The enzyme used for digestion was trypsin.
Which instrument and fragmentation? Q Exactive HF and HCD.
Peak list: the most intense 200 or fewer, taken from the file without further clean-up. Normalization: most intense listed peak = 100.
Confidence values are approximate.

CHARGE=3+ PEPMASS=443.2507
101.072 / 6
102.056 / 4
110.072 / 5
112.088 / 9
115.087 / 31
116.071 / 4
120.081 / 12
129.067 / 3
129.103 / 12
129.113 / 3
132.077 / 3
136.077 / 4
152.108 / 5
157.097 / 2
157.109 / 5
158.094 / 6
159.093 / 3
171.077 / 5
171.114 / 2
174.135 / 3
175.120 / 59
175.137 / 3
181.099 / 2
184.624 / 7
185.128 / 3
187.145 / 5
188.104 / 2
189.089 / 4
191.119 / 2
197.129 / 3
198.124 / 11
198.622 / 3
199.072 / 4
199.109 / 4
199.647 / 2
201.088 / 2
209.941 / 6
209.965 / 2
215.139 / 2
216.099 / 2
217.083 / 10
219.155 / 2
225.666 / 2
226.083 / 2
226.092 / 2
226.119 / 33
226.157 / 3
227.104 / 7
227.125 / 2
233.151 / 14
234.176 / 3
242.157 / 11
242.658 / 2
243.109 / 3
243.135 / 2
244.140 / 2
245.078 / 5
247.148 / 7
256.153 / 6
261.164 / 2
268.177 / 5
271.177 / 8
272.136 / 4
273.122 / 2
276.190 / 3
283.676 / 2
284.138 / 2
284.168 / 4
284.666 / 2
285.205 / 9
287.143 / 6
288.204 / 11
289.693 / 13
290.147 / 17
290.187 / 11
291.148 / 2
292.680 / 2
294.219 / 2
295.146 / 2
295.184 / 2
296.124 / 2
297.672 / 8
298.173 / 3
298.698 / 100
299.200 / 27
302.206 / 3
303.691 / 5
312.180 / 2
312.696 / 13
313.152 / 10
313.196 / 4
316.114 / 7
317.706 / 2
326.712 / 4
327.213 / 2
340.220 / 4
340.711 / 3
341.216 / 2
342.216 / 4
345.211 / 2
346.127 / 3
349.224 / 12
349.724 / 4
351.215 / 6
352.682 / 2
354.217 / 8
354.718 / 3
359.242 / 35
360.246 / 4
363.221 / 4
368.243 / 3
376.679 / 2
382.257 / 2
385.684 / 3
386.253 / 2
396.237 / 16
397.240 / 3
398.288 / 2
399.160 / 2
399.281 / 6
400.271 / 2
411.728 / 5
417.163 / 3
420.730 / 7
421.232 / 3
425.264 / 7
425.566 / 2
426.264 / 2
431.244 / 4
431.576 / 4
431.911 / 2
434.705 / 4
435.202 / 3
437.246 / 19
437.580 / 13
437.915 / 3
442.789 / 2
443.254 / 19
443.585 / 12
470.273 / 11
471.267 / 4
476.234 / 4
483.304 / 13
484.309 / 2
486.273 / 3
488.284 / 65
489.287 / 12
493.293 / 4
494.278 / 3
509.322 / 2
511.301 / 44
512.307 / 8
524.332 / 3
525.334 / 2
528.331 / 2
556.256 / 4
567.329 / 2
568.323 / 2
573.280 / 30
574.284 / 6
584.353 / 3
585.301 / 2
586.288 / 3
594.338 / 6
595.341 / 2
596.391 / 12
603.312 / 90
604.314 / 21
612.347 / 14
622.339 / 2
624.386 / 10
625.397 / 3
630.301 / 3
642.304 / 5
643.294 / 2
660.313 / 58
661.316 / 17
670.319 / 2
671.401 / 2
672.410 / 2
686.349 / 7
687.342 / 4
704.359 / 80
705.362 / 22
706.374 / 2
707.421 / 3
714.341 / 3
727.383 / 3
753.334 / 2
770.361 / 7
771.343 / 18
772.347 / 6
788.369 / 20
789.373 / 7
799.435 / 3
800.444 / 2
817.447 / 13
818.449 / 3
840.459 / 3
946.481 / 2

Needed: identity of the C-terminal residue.
R, arginine.

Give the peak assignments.
175.120 = y1 +R | 288.204 = y2 +L | 359.242 = y3 +A | 488.284 = y4 +E | 603.312 = y5 +D | 704.359 = y6 +T | 352.682 = y6 2+ | 817.447 = y7 +L | 946.481 = y8 +E | 285.205 = b2 +RK | 382.257 = b3 +P | 511.301 = b4 +E | 256.153 = b4 2+ | 624.386 = b5 +L | 312.696 = b5 2+ | 363.221 = b6 2+ +T | 840.459 = b7 +D | 420.730 = b7 2+ | 157.109 = y1-H2O | 158.094 = y1-NH3 | 271.177 = y2-NH3 | 342.216 = y3-NH3 | 470.273 = y4-H2O | 585.301 = y5-H2O | 586.288 = y5-NH3 | 686.349 = y6-H2O | 799.435 = y7-H2O | 268.177 = b2-NH3 | 493.293 = b4-H2O | 494.278 = b4-NH3 | 247.148 = b4-H2O 2+ | 303.691 = b5-H2O 2+ | 707.421 = b6-H2O | 354.217 = b6-H2O 2+ | 411.728 = b7-H2O 2+ | 129.113 = a1 | 483.304 = a4 | 596.391 = a5 | 437.246 = precursor-H2O 3+ | 443.254 = precursor 3+ | 185.128 = int(AL) | 187.145 = int(LT-CO) | 189.089 = int(TD-CO) | 197.129 = int(LT-H2O) | 199.072 = int(TD-H2O) | 199.109 = int(PE-CO) | 201.088 = int(EA) | 215.139 = int(LT) | 217.083 = int(TD) | 226.157 = int(KP) | 227.104 = int(PE) | 243.135 = int(EL) | 245.078 = int(DE) | 316.114 = int(DEA) | 346.127 = int(TDE) | 417.163 = int(TDEA) | 102.056 = imm(E) | 112.088 = imm(R-NH3) | 313.196 = b5 2+ M+1 | 354.718 = b6-H2O 2+ M+1 | 360.246 = y3 M+1 | 421.232 = b7 2+ M+1 | 437.580 = precursor-H2O 3+ M+1 | 437.915 = precursor-H2O 3+ M+2 | 443.585 = precursor 3+ M+1 | 484.309 = a4 M+1 | 489.287 = y4 M+1 | 512.307 = b4 M+1 | 604.314 = y5 M+1 | 705.362 = y6 M+1 | 800.444 = y7-H2O M+1 | 818.449 = y7 M+1

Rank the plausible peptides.
RKPELTDEALR 99%

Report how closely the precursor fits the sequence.
Error in ppm: +3.5 (calculated m/z 443.2491).

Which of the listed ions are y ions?
y1, y2, y3, y4, y5, y6, y7 and y8.

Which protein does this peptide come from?
Afamin (AFM, A0A452RML3, Ursus americanus), residues 557 to 567; it is shared, with other genes numbering 1.

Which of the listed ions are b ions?
b2, b3, b4, b5, b6 and b7.